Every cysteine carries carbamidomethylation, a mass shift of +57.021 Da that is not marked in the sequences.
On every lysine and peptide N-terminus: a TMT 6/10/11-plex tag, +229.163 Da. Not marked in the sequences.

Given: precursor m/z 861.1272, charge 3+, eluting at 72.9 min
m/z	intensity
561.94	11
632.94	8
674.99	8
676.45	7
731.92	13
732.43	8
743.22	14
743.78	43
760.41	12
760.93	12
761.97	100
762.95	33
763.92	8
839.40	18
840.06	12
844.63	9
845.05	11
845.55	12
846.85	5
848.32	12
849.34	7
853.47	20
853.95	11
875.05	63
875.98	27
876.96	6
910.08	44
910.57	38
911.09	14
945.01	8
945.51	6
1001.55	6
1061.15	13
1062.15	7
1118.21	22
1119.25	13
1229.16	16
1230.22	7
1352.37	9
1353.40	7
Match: SQTTDIPPCPHGWISLWK, high, 99%
Elemental formula: C113[13C]8H183N27[15N]2O31S | Mass error: +1.3 ppm | Share of listed intensity explained: 46% | From protein: Collagen alpha-3(IV) chain (COL4A3, Q01955) | Protein positions: 1562-1579 | Measured neutral mass: 2580.360 Da | Residues the ladder does not order: S1-C9, P10-H11, W13-S15, W17-K18
Assignments: y(2) 561.94; y(3) 674.99; y(9)++ 676.45; b(11)++ 731.92; b(12)++ 760.41; y(4) or b(5) 761.97; b(13)-H2O++ or y(12)-H2O++ 844.63; b(13)++ or y(12)++ 853.47; y(13)++ or b(14)++ 910.08; y(6) 1061.15; y(6) M+1 1062.15; y(7) 1118.21; y(7) M+1 1119.25; b(9) 1229.16; b(9) M+1 1230.22; y(9) 1352.37; y(9) M+1 1353.40

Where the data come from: The sample was prepared from Homo sapiens. Sample details: material: lens capsule; fraction: 35% acetonitrile elution step. For digestion, trypsin was used. For these measurements the instrument was Orbitrap Fusion and fragmentation was done by CID. MS2 resolution: low (0.5 m/z tolerance).